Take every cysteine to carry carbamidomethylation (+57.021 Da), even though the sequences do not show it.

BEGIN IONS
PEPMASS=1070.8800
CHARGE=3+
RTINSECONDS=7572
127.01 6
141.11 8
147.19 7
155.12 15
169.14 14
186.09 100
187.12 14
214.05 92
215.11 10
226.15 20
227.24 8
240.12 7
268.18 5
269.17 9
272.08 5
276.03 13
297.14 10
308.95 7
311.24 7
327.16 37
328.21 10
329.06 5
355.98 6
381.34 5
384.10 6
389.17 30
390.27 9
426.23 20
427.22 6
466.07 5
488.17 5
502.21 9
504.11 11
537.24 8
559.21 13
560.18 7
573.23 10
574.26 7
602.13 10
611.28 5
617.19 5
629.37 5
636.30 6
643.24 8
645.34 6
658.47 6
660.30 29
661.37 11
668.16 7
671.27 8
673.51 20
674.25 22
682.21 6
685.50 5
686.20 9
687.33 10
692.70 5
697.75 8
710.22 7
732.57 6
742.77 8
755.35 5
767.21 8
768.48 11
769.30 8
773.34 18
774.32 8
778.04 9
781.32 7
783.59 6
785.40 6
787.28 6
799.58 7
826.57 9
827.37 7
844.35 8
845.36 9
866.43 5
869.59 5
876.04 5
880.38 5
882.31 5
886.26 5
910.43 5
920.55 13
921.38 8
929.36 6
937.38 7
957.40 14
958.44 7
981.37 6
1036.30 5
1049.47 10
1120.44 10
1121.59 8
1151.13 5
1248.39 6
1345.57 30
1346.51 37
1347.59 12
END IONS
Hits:
- NVICDIDGVLMHDNVAVPGAAEFLTGILEK - firm
Formula: C141H228N36O45S2 | Error: +2.5 ppm | Intensity explained: 47% | Backbone bonds with an ion: 13 of 29 | Precursor neutral mass: 3209.618 Da
Fragment ions: [(186.09, "a2"), (214.05, "b2"), (276.03, "y2"), (327.16, "b3"), (389.17, "y3"), (390.27, "y3 M+1"), (502.21, "y4"), (559.21, "y5"), (602.13, "b5"), (643.24, "y6-NH3"), (660.30, "y6"), (661.37, "y6 M+1"), (673.51, "y13++"), (755.35, "y7-H2O"), (773.34, "y7"), (774.32, "y7 M+1"), (920.55, "y8"), (921.38, "y8 M+1"), (1049.47, "y9"), (1120.44, "y10"), (1121.59, "y10 M+1"), (1345.57, "y13"), (1346.51, "b26-NH3++ or b26-H2O++")]

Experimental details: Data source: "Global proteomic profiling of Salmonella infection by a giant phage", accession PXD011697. Sample organism: Salmonella phage SPN3US. Sample details: material: cells; medium: M9CA medium with glucose. Digestion of the proteins employed trypsin. Analysis was carried out on Orbitrap Fusion Lumos. Fragment masses are of low resolution, good to about 0.5 m/z.